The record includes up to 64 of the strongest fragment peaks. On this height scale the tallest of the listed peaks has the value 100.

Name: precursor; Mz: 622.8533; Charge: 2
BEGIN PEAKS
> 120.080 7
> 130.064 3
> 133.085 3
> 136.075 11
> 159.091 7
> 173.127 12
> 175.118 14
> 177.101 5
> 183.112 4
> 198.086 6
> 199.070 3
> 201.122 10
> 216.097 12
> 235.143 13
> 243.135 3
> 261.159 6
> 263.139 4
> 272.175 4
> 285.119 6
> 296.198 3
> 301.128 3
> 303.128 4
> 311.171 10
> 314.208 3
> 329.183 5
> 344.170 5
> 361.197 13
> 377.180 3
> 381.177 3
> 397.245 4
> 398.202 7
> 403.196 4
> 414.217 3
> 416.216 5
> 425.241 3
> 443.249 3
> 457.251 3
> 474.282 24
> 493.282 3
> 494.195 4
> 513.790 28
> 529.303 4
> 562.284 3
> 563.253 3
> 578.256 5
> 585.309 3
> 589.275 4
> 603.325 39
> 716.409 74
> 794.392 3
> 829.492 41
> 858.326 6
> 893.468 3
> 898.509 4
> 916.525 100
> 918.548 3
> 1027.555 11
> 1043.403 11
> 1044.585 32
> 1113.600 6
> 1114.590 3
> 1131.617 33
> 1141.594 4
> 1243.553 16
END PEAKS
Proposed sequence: LSQSLLELWR - 99%
PTMs: none; Mass error: -0.3 ppm; Explained intensity: 78%; Bond coverage: 9 of 9; Measured neutral mass: 1243.692 Da; Order taken from the database: none
Explained peaks: 159.091: imm. W; 173.127: a2; 175.118: y1; 183.112: b2-18; 198.086: internal SQ-18; 201.122: b2; 216.097: internal SQ; 243.135: internal LE; 285.119: internal SQS-18; 296.198: internal SLL-18; 303.128: internal SQS; 311.171: b3-18; 314.208: internal SLL; 329.183: b3; 344.170: y2-17; 361.197: y2; 398.202: b4-18; 416.216: b4; 443.249: internal SLLE; 457.251: y3-17; 474.282: y3; 513.790: y8-18^2; 529.303: b5; 585.309: y4-18; 603.325: y4; 716.409: y5; 829.492: y6; 898.509: y7-18; 916.525: y7; 1027.555: y8-17; 1044.585: y8; 1113.600: y9-18; 1114.590: y9-17; 1131.617: y9

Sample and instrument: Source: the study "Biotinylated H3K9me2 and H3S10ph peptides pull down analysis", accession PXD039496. The sample derives from Mus musculus. The sample: strain: EGFP-SSC cell line; material: spermatogonial stem cell lysate; treatment: H3S10ph peptide bait; time: 48 h differentiation co-culture; extract: biotin-streptavidin peptide pull-down, on-bead digest. The protease here was trypsin. Acquisition instrument: Orbitrap Fusion Lumos. Fragment m/z values are singly charged equivalents where a charge could be assigned, and as recorded otherwise.